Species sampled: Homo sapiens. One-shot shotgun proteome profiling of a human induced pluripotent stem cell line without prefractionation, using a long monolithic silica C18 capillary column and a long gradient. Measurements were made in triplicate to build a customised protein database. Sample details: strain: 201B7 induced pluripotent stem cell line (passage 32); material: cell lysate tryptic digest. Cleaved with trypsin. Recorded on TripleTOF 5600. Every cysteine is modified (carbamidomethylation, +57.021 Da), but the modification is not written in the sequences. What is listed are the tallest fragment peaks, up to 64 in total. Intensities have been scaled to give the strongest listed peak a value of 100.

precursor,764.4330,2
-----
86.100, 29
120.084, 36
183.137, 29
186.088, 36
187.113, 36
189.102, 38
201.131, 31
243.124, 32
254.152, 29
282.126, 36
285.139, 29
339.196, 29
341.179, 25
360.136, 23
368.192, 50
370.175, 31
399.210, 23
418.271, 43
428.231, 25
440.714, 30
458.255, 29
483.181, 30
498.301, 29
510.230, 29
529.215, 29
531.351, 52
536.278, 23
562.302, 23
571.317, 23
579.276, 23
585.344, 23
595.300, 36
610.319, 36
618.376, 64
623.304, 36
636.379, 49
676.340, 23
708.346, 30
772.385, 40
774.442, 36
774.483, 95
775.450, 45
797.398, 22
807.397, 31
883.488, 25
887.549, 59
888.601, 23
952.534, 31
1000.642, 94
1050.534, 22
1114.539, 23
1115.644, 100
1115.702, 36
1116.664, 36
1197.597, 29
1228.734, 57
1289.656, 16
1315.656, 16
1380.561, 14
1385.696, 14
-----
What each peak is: 418.271 -> y_4 | 510.230 -> b_6-H2O | 531.351 -> y_5 | 618.376 -> y_6 | 623.304 -> b_7-H2O | 774.483 -> y_8 | 887.549 -> y_9 | 1000.642 -> y_10 | 1228.734 -> y_12
Best candidate: GGGQLDLLGVSLASLK (confidence 90%)
Chemical formula: C67H118N18O22 | Share of listed intensity explained: 25% | Cleavages seen: 7 of 15 | From protein: Chromosome transmission fidelity protein 18 homolog (CHTF18, Q8WVB6) | Protein's organism: Homo sapiens | Order taken from the database: G1-Q4, L5-D6, G9-V10, A13-K16